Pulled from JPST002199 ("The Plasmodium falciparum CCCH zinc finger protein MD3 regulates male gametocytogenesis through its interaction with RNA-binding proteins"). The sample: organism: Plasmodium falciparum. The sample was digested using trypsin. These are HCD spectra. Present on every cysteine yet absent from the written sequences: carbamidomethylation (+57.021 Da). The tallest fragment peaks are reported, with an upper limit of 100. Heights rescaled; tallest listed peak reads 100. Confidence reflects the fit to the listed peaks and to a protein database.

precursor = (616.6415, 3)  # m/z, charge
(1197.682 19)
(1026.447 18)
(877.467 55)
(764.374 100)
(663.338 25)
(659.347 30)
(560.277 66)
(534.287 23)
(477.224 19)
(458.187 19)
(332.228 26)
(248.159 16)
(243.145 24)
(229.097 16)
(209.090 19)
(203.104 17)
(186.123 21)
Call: NKNGDLNNTLTESDGKK
Match confidence: good, 90%
Modifications: none
Error: +0.3 ppm
Matched intensity: 57%
Bond coverage: 6 of 16
Neutral mass: 1846.903 Da
Stretches of unproven order: N1-K2, N3-T9, S13-D14, G15-K17
What each peak is:
y_3 332.23
y_5 534.29
y_6 663.34
y_7 764.37
y_8 877.47
b_2 243.15
b_9-H2O++ 477.22
int. GK 186.12